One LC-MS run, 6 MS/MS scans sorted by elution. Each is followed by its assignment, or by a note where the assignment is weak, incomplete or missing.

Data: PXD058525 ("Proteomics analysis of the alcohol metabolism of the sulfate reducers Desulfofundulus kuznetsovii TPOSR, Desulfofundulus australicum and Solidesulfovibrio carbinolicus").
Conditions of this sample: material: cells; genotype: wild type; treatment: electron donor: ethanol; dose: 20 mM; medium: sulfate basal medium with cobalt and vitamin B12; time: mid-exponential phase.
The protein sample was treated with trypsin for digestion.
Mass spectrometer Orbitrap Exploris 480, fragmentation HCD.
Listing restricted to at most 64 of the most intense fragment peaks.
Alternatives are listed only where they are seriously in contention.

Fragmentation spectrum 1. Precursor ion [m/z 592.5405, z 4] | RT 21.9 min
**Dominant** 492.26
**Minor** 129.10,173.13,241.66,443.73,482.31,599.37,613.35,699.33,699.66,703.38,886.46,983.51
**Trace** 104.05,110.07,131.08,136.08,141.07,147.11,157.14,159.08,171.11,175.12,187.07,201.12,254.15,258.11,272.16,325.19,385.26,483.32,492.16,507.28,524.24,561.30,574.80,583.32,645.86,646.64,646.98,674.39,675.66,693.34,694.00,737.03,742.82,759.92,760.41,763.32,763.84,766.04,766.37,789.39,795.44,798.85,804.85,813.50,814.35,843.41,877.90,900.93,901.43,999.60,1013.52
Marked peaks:
104.05 → imm(M)
110.07 → imm(H)
131.08 → a2
136.08 → imm(Y)
141.07 → b2-H2O
159.08 → b2
175.12 → y1
241.66 → y4++
254.15 → b3-H2O
272.16 → b3
325.19 → b4-H2O
385.26 → y3
482.31 → y4
613.35 → y5
646.64 → y15+++
646.98 → y15+++ isotope
675.66 → y16+++
699.33 → y17+++
699.66 → y17+++ isotope
737.03 → y18+++
763.32 → b13++
766.04 → y19+++
766.37 → y19+++ isotope
804.85 → b14-H2O++
843.41 → y13++
877.90 → b15++
900.93 → y14++
901.43 → y14++ isotope
Best match: ASLASHDYYRDDMTKMPPLR (99%)
Molecular formula: C102H159N29O32S2
Precursor mass error: +7.7 ppm
Precursor neutral mass: 2366.133 Da
Probable second peptide in the scan: ADAIDYQSVTLPAQKR, 3+, precursor 592.65. Ions: b2 187.07, b3 258.11, y5 599.37, y7 813.50, y9 999.60

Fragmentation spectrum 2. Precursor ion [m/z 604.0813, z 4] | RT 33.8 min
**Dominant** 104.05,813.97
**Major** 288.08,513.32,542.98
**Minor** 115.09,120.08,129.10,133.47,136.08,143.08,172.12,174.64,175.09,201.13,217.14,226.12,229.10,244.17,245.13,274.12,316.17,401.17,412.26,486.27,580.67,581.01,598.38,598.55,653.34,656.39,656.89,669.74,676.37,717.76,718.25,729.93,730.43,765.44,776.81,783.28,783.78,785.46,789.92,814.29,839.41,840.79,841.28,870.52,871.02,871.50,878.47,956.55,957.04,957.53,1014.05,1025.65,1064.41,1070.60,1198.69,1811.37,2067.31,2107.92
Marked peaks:
104.05 → imm(M)
115.09 → a2
120.08 → imm(F)
129.10 → y1-H2O
143.08 → b2
217.14 → int. ML-CO
244.17 → y2
245.13 → int. ML
274.12 → b3
288.08 → int. DGD
316.17 → int. PAF
401.17 → int. LDGD
412.26 → y4
542.98 → y16+++
580.67 → y17+++
581.01 → y17+++ isotope
656.39 → y13++
656.89 → y13++ isotope
676.37 → y20+++
729.93 → y14++
765.44 → y15++
785.46 → y8
813.97 → y16++
870.52 → y17++
871.02 → y17++ isotope
956.55 → y19++
1014.05 → y20++
1070.60 → y11
1198.69 → y12
Best match: AAMLDGDLPAFLKGVESGKTPAPK (99%)
Molecular formula: C108H177N27O33S
Precursor mass error: +9.9 ppm
Precursor neutral mass: 2412.296 Da

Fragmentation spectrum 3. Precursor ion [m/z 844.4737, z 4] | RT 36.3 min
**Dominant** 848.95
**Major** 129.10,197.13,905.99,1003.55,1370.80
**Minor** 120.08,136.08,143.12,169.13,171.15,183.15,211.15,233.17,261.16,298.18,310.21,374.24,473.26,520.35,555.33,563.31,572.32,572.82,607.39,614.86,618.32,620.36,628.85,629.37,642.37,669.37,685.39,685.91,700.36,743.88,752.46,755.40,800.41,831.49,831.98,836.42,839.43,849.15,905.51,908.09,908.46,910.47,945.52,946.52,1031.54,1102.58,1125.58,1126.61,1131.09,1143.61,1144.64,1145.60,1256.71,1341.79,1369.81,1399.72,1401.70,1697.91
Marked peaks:
120.08 → imm(F)
129.10 → y1-H2O
169.13 → int. PV-CO
183.15 → int. LP-CO
197.13 → int. PV
211.15 → int. LP
233.17 → a2
261.16 → b2
298.18 → int. PLS
310.21 → int. LPV
374.24 → y4
473.26 → b8++
520.35 → int. PVLPL
563.31 → b10-H2O++
572.32 → b10++
572.82 → b10++ isotope
607.39 → int. PVLPLS
618.32 → y6
620.36 → b11-NH3++
628.85 → b11++
669.37 → y20+++
685.39 → b12++
700.36 → y14++
743.88 → y15++
800.41 → y16++
831.49 → b15-NH3++
848.95 → y17++
905.51 → y18++
945.52 → b8
946.52 → y19-NH3++
1003.55 → y20++
1031.54 → y10
1102.58 → y11
1126.61 → b10-NH3
1143.61 → b10
1256.71 → b11
1341.79 → a12
1369.81 → b12
1370.80 → b26-NH3++
1399.72 → y14
Best match: FISLARQEPTLLPVLPLSPAEAGEVKEDVGAK (90%)
Molecular formula: C153H252N38O47
Precursor mass error: +4.7 ppm
Precursor neutral mass: 3373.866 Da

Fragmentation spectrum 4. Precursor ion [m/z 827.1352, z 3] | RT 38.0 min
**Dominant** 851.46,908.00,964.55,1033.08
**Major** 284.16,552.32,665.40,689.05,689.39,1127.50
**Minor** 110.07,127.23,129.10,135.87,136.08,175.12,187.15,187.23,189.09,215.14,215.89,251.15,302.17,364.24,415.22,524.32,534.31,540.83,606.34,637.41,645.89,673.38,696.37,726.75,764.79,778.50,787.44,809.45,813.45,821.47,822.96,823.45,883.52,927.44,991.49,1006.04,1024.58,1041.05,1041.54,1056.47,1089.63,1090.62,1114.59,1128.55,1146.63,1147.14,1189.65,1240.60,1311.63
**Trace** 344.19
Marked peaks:
110.07 → imm(H)
175.12 → y1
189.09 → b2
251.15 → int. LH
284.16 → b3-H2O
302.17 → b3
364.24 → int. LLH
524.32 → a5
534.31 → b5-H2O
552.32 → b5
606.34 → y5
637.41 → a6
645.89 → b12++
665.40 → b6
673.38 → y12++
726.75 → y20+++
778.50 → b7
787.44 → y14++
821.47 → parent-NH3+++
822.96 → y15++
851.46 → y16++
908.00 → y17++
964.55 → y18++
1024.58 → y19-NH3++
1033.08 → y19++
1089.63 → y20++
1189.65 → y11
Best match: STLLHLLGALDRPTSGQILFNGR (99%)
Molecular formula: C110H183N33O32
Precursor mass error: +5.3 ppm
Precursor neutral mass: 2478.384 Da
Probable second peptide in the scan: TLEALAEDDFFVER, 2+, precursor 827.91. Ions: b2 215.14, y7 927.44, y8 1056.47, y10 1240.60, y11 1311.63

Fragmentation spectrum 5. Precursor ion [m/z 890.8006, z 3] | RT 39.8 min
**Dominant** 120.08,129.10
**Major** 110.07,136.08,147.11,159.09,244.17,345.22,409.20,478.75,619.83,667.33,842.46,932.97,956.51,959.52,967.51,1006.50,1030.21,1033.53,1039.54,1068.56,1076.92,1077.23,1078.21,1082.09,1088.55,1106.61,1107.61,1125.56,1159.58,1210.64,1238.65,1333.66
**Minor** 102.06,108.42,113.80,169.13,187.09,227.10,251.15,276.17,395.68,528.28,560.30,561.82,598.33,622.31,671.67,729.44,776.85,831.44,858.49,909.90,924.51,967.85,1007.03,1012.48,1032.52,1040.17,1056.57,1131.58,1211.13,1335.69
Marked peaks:
110.07 → imm(H)
129.10 → y1-H2O
136.08 → imm(Y)
147.11 → y1
478.75 → b8++
598.33 → b5
619.83 → y10++
667.33 → b11++
842.46 → b7
956.51 → b8
1012.48 → y8
1125.56 → y9
1238.65 → y10
1333.66 → b11
1335.69 → parent++
Best match: VVRQDMLNVYDVLLHDHVVM(ox)MK (50%); alternatively VVRQDMLNVYDVLLHDHVVMM(ox)K (35%)
The site of the modification is ambiguous.
Precursor neutral mass: 2669.380 Da

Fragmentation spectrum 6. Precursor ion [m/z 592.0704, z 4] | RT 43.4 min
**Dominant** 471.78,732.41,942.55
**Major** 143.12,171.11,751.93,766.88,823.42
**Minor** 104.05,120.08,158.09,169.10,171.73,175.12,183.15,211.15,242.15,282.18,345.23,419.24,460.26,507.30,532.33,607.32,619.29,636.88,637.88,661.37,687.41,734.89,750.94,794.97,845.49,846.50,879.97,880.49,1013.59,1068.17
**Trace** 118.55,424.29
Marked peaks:
104.05 → imm(M)
120.08 → imm(F)
158.09 → y1-NH3
175.12 → y1
345.23 → y3
460.26 → y4
607.32 → y5
619.29 → b5
751.93 → y13++
766.88 → b13++
823.42 → b14++
879.97 → b15++
Best match: M(ox)VRTDLMGLVREDLIFDLGR (85%); alternatively MVRTDLM(ox)GLVREDLIFDLGR (5%)
The site of the modification is ambiguous.
Molecular formula: C102H173N29O31S2
Precursor mass error: +9.8 ppm
Precursor neutral mass: 2364.252 Da
Probable second peptide in the scan: GLAPLAELLMR, 2+, precursor 592.35. Ions: b2 171.11, b3 242.15, y3 419.24, y4 532.33, y5 661.37, y6 732.41, y8 942.55, y9 1013.59